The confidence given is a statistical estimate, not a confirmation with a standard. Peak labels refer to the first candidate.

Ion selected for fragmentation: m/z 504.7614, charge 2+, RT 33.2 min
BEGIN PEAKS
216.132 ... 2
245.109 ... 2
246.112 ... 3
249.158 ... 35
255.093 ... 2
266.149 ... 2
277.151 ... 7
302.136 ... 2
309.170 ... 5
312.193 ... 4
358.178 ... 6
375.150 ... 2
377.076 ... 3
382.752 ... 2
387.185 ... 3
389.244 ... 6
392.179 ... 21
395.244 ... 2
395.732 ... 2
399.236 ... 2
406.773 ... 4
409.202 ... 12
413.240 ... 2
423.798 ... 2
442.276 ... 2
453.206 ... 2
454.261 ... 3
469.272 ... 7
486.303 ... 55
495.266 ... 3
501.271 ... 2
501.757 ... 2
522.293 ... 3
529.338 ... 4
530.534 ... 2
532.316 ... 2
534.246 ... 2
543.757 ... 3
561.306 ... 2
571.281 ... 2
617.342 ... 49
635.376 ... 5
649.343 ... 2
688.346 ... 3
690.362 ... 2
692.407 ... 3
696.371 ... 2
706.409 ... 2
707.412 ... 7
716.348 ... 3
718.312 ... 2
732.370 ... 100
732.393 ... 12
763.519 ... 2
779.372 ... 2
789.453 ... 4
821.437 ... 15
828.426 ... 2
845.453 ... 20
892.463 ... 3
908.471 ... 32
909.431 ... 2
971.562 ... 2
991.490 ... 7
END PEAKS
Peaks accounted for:
389.244,y3 +LTR
486.303,y4 +P
617.342,y5 +M
309.170,y5^2+
732.370,y6 +D
845.453,y7 +L
277.151,b2 +YL
392.179,b3 +D
469.272,y4-17
358.178,y6-17^2+
828.426,y7-17
249.158,a2
312.193,int. PLT
Peptide call: YLDMPLTR (almost certain, 99%)
PTMs: none | Calculated mass: 1007.5110 Da | Precursor error: -2.7 ppm | Cleavages seen: 5 of 7 | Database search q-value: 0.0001 | Source protein: Ribose-phosphate pyrophosphokinase (prs, B8GZV1) | Location: 19-26 | Stretches of unproven order: L6-R8

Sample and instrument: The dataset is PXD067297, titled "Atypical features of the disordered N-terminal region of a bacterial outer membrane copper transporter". The sample material stems from Caulobacter vibrioides NA1000. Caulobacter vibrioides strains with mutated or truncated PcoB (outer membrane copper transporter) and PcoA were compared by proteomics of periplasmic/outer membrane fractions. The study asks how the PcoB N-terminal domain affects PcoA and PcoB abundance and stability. The sample: strain: NA1000; medium: PYE. Protease for the digest: trypsin. The experiment used timsTOF Pro as its mass spectrometer.